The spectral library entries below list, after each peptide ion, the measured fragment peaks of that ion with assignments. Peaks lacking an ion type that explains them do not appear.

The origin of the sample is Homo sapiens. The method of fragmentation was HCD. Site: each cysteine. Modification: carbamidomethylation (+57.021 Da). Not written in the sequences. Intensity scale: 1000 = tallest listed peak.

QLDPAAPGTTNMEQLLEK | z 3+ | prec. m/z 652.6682
```
129.103  177 "y1-H2O"
130.087  79 "y1-NH3"
147.114  279 "y1"
155.082  152 "internal PG"
169.098  183 "internal PA"
214.156  177 "a2"
225.124  184 "b2-NH3"
238.120  179 "internal PGT-H2O"
240.135  283 "internal PAA"
242.151  186 "b2"
243.136  79 "internal LE"
256.131  166 "internal PGT"
258.146  233 "y2-H2O"
261.093  163 "internal ME"
276.157  221 "y2"
284.125  188 "internal DPA"
339.169  387 "b3-H2O"
340.154  71 "b3-NH3"
355.165  146 "internal DPAA"
357.180  210 "b3"
371.193  72 "internal EQL"
389.241  257 "y3"
437.206  206 "b4-NH3"
502.327  242 "y4"
507.264  93 "b5-H2O"
508.247  210 "b5-NH3"
525.270  166 "b5"
578.298  470 "b6-H2O"
579.289  78 "b6-NH3"
596.307  1000 "b6"
630.390  291 "y5"
671.841  358 "y12-H2O 2+"
680.851  406 "y12 2+"
741.419  70 "y6-H2O"
750.380  64 "b8"
759.432  580 "y6"
890.473  352 "y7"
1004.521  458 "y8"
1105.568  248 "y9"
1263.635  67 "y11"
1264.629  70 "y11 iso1"
1342.678  70 "y12-H2O"
```
Probability: 0.99